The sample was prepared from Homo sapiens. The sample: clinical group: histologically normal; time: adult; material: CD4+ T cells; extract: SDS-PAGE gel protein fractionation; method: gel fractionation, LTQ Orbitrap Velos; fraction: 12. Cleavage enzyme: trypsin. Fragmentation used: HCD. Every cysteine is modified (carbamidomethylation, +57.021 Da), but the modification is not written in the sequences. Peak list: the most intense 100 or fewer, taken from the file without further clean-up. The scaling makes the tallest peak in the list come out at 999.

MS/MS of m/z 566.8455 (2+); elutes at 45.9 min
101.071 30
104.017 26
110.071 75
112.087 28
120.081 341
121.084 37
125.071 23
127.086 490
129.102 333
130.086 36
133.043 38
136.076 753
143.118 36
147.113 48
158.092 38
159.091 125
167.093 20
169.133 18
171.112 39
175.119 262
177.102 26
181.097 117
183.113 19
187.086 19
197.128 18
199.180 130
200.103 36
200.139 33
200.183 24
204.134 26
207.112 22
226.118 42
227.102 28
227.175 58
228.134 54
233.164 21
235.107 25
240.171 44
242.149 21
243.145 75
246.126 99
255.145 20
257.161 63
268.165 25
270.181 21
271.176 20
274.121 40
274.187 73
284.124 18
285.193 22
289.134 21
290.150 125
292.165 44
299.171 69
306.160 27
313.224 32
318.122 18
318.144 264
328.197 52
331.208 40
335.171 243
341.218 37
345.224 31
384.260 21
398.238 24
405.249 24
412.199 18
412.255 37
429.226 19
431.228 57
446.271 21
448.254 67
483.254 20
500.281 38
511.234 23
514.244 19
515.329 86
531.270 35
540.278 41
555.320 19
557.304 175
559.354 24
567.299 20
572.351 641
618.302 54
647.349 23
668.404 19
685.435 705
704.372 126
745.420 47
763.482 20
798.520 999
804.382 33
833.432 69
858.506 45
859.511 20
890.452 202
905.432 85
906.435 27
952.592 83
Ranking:
#1 (carb)-YKLLGGLAVR	probable, 95%
Intensity explained: 54%; Protein match: Small ribosomal subunit protein uS3 (RPS3, P23396); Residues: 107-116; Organism: Homo sapiens; Neutral mass: 1131.676 Da
Peaks accounted for:
ion	m/z
y8	798.520
imm(Y)	136.076
y7	685.435
y6	572.351
b2-NH3	318.144
y1	175.119
b2	335.171
int LL-CO	199.180
y5	515.329
y2	274.187
int GGLA	299.171
b3	448.254
y2-NH3	257.161
int LL	227.175
b3-NH3	431.228
int LGG	228.134
y3-NH3	328.197
int LG	171.112
y1-NH3	158.092
int LLGG	341.218
int LG-CO	143.118
y3	345.224
imm(R-NH3)	112.087
int LL-CO+i	200.183
int GLA	242.149
y7-NH3	668.404
y6-NH3	555.320